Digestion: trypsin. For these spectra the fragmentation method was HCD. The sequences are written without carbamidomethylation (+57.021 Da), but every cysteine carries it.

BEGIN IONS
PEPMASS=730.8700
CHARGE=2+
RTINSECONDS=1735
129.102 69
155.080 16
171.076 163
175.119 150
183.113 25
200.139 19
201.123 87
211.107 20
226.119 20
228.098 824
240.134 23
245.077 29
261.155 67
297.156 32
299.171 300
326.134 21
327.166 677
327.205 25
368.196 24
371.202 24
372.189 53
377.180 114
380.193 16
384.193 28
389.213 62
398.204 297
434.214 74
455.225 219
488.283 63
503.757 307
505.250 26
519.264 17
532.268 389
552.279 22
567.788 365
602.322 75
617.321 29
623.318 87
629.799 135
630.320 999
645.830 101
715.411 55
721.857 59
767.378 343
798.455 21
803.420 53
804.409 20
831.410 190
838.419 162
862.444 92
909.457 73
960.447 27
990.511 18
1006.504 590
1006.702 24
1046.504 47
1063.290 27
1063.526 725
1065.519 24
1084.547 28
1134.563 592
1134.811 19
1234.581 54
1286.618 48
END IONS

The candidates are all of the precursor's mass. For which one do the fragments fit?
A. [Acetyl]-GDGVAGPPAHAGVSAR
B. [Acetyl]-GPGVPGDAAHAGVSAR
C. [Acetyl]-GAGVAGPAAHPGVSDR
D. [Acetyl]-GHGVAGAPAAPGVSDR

Choice C ([Acetyl]-GAGVAGPAAHPGVSDR).

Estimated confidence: good
Assignments:
y1: 175.119
y3: 377.180
y6: 630.320
y7: 767.378
y8: 838.419
y9: 909.457
y10: 1006.504
y10^2: 503.757
y11: 1063.526
y11^2: 532.268
y12: 1134.563
y12^2: 567.788
y13^2: 617.321
y14^2: 645.830
b2: 171.076
b3: 228.098
b4: 327.166
b5: 398.204
b6: 455.225
b7: 552.279
b8: 623.318
b10: 831.410
b13: 1084.547
b15: 1286.618
y11-NH3: 1046.504
b5-H2O: 380.193
a4: 299.171
a10: 803.420
precursor-H2O^2: 721.857
int GP: 155.080
int AGP: 226.119
int PAA: 240.134
int AGPA: 297.156